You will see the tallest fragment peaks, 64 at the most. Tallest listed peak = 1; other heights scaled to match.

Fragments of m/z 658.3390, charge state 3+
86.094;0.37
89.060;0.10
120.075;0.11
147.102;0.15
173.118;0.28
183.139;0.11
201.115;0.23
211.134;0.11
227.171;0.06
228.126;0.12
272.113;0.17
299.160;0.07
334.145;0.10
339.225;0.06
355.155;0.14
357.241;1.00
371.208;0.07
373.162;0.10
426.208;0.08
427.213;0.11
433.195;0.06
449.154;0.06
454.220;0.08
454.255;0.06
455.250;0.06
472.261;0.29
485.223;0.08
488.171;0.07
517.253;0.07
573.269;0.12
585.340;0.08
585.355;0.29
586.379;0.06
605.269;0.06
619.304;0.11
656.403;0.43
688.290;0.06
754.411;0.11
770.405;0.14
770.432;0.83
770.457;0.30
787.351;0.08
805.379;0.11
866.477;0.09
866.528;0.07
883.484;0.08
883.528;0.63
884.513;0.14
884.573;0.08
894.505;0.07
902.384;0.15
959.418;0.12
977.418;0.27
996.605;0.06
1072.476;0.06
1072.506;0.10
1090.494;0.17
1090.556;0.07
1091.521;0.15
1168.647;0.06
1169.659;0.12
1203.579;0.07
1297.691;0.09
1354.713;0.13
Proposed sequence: TVGDVFGEN(+0.98)GLLNALDPIK 0.90
Modified residues: deamidation on N9
Theoretical neutral mass: 1972.0153 Da
Intensity explained: 58%
Bonds covered: 10 of 18
Observed mass: 1971.995 Da
Residues whose order the peaks leave open: T1-D4, V5-F6, N9-G10, L15-D16, P17-K19
Matched peaks:
86.09  imm(L/I)
228.13  y4-NH3++
355.16  b4-H2O
357.24  y3
373.16  b4
454.22  b5-H2O
454.26  y4-H2O
455.25  y4-NH3
585.36  y5
619.30  b6
656.40  y6
770.43  y7
787.35  b8-H2O
805.38  b8
866.48  y8-NH3
883.53  y8
902.38  b9-H2O
959.42  b10-H2O
977.42  b10
996.61  y9
1072.51  b11-H2O
1090.49  b11
1168.65  y11
1203.58  b12
1297.69  y12
1354.71  y13

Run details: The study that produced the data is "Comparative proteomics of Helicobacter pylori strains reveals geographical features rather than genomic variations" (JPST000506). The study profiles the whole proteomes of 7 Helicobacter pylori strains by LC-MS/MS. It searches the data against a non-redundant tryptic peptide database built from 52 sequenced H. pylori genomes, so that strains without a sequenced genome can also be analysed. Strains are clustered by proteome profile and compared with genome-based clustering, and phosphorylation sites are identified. The proteins were cleaved with trypsin.